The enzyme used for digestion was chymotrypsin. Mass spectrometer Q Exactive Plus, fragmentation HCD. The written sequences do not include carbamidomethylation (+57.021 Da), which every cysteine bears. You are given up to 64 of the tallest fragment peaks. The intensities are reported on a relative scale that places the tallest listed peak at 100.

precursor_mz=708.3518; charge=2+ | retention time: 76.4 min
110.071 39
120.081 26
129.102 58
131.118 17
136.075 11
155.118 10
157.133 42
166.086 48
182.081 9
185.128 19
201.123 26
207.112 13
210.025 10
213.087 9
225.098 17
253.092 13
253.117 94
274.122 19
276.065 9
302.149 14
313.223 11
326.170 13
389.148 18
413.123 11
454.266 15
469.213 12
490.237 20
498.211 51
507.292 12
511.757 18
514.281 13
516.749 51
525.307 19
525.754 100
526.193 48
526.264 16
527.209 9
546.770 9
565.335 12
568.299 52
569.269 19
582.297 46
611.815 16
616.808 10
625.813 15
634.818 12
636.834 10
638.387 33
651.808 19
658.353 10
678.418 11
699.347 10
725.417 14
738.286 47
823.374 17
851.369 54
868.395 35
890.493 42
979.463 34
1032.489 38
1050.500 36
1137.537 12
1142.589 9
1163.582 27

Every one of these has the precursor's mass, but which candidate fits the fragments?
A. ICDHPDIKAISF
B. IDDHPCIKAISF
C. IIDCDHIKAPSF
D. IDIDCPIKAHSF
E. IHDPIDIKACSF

ICDHPDIKAISF, option A.

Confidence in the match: 0.99
Matched peaks:
- 110.071: immonium H
- 120.081: immonium F
- 157.133: AI-CO internal
- 166.086: y1
- 185.128: AI internal
- 201.123: IS internal
- 213.087: PD internal
- 225.098: DH-CO internal
- 253.092: DH internal
- 253.117: y2
- 274.122: b2
- 276.065: CD internal
- 313.223: IKA internal
- 326.170: PDI internal
- 389.148: b3
- 413.123: CDH internal
- 454.266: PDIK internal
- 490.237: b8^2
- 514.281: y9^2
- 516.749: b9-H2O^2
- 525.754: b9^2
- 565.335: y5
- 582.297: b10^2
- 616.808: b11-H2O^2
- 625.813: b11^2
- 638.387: PDIKAI internal
- 651.808: y11^2
- 678.418: y6
- 699.347: parent-H2O^2
- 738.286: b6
- 823.374: a7
- 851.369: b7
- 890.493: y8
- 979.463: b8
- 1032.489: b9-H2O
- 1050.500: b9
- 1142.589: y10
- 1163.582: b10